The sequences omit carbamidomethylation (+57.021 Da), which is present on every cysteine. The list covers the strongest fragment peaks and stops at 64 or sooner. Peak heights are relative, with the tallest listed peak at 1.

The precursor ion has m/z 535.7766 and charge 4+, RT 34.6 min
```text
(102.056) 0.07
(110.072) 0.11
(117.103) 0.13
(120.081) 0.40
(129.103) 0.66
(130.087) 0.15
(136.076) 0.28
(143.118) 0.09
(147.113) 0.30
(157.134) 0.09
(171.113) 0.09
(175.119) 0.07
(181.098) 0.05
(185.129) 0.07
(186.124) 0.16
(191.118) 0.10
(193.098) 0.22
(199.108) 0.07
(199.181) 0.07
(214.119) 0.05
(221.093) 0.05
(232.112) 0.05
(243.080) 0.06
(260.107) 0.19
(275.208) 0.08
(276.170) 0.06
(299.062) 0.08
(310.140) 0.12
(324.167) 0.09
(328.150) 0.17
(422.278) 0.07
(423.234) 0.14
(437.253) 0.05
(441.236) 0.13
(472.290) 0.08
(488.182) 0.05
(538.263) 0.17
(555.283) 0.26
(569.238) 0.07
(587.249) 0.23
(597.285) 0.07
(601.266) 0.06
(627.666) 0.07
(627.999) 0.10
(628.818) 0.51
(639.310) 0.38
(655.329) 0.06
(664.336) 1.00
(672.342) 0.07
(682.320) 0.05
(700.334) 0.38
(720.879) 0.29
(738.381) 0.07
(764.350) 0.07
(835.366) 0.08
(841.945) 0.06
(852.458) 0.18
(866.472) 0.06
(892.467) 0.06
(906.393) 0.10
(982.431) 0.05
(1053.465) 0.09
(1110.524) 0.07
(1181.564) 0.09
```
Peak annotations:
- 102.056: Imm-E
- 120.081: Imm-F
- 129.103: y1-H2O
- 130.087: y1-NH3
- 147.113: y1
- 157.134: internal IA-CO
- 171.113: internal PT-CO
- 181.098: internal PT-H2O
- 185.129: internal IA
- 199.108: internal PT
- 232.112: a2
- 260.107: b2
- 275.208: y2
- 276.170: internal FK
- 310.140: internal PTE-H2O
- 328.150: internal PTE
- 422.278: y3
- 441.236: internal PTEI
- 488.182: internal CPTE
- 555.283: y9++
- 569.238: b5-H2O
- 587.249: b5
- 627.666: y16+++
- 627.999: y16+++ iso1
- 628.818: y10++
- 655.329: y11-H2O++
- 664.336: y11++
- 672.342: a6
- 682.320: b6-H2O
- 700.334: b6
- 720.879: y12++
- 841.945: y14++
- 892.467: y15++
First choice: VCPTEIIAFSDRAEEFKK (prob. 99%)
Molecular formula: C95H150N24O30S
Precursor error: +4.8 ppm
Bond coverage: 11 of 17
Protein: Peroxiredoxin-1 (PRDX1, Q06830)
Taxon: Homo sapiens
Order taken from the database: V1-C2, S10-E15

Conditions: Derived from Homo sapiens. Sample conditions: strain: HUVEC; material: endothelial cell lysate immunoprecipitate; treatment: VEGF; time: 60 min; method: nanoLC-MS/MS Q Exactive, label-free DDA. The experiment used HCD for fragmentation.